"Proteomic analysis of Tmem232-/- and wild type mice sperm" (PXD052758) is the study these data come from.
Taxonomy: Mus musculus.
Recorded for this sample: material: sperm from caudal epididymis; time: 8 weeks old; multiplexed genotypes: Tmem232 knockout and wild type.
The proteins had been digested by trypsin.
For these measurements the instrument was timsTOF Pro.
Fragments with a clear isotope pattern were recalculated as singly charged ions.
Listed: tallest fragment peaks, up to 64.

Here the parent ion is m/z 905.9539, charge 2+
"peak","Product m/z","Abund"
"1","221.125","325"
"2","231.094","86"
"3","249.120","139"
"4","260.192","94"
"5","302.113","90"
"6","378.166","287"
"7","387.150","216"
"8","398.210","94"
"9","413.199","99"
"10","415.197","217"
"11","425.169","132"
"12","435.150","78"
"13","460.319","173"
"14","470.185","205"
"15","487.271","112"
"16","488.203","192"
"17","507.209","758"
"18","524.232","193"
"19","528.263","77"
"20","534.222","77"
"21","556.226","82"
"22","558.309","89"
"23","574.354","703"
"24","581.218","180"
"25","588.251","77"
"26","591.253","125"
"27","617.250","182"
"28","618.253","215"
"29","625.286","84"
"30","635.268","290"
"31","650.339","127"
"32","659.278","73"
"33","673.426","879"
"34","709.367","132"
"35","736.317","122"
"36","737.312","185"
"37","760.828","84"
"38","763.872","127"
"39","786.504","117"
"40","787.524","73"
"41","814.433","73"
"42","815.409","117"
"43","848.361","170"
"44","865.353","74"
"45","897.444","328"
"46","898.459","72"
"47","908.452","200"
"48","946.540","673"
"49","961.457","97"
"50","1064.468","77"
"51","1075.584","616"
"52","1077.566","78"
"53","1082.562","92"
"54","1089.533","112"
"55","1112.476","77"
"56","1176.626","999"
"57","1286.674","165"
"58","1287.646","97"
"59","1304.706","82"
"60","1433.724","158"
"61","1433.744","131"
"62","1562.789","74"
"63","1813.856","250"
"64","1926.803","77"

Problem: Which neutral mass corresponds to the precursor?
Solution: Subtract 1.00728 from the m/z and multiply the result by 2: 1809.893 Da.

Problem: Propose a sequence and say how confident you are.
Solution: TFEEQTEC(+57.02)IVNSLLK
Chance of being right: 99%
Not ruled out: none

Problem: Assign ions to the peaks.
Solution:
260.19	y2
460.32	y4
574.35	y5
673.43	y6
786.50	y7
946.54	y8
1075.58	y9
1176.63	y10
1304.71	y11
1433.72	y12
1562.79	y13
249.12	b2
378.17	b3
507.21	b4
635.27	b5
736.32	b6
865.35	b7
1286.67	y11-H2O
1287.65	y11-NH3
617.25	b5-H2O
221.13	a2
897.44	p-NH3(2+)
387.15	EEQ internal
488.20	EEQT internal
534.22	FEEQ internal

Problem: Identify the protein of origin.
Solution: Bcl-2-like protein 15 (Bcl2l15, Q08ED0), residues 9 to 23.

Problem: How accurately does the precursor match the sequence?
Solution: Against the calculated m/z of 905.9482, the error is +6.3 ppm.

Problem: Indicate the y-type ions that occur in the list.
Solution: y2, y4, y5, y6, y7, y8, y9, y10, y11, y12 and y13.

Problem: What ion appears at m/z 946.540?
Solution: The signal at m/z 946.540 corresponds to y8, namely the last 8 residues (CIVNSLLK), charge 1+.